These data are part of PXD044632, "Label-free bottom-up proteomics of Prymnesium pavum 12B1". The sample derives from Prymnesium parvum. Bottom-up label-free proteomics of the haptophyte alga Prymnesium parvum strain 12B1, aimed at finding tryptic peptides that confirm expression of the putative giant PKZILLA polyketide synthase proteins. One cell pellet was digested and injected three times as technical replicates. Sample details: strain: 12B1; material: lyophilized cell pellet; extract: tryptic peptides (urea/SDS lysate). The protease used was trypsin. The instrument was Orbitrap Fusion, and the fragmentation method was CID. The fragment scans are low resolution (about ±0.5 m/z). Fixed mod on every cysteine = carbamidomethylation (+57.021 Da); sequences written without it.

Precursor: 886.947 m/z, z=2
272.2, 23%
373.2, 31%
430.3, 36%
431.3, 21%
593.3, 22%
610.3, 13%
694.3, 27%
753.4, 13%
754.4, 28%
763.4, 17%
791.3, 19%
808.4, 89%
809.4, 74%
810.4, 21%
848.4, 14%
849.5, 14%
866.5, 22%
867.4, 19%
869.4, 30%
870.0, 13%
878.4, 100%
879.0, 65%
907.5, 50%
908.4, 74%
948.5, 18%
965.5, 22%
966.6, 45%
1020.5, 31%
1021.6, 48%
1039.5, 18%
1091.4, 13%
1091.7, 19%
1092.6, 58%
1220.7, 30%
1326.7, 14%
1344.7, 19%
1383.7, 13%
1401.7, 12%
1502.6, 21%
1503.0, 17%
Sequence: FTTGFQALVNTYGTPR 0.99
Modified residues: none | Calculated monoisotopic mass: 1771.8893 Da | Share of listed intensity explained: 47% | Source protein: V-type proton ATPase subunit a (AB1Y20_021583, A0AB34JLY0) | Protein positions: 374-389 | Neutral mass: 1771.879 Da | Order not fixed by the main ion series: F1-F5, P15-R16
Labelled peaks: 272.2 [y(2)], 373.2 [y(3)], 430.3 [y(4)], 593.3 [y(5)], 610.3 [y(11)^2], 694.3 [y(6)], 753.4 [b(7)], 791.3 [y(7)-NH3], 808.4 [y(7)], 848.4 [b(8)-H2O], 866.5 [b(8)], 878.4 [parent-H2O^2], 907.5 [y(8)], 948.5 [b(9)-NH3], 965.5 [b(9)], 1020.5 [y(9)], 1091.7 [y(10)], 1326.7 [b(12)-NH3], 1383.7 [b(13)-NH3]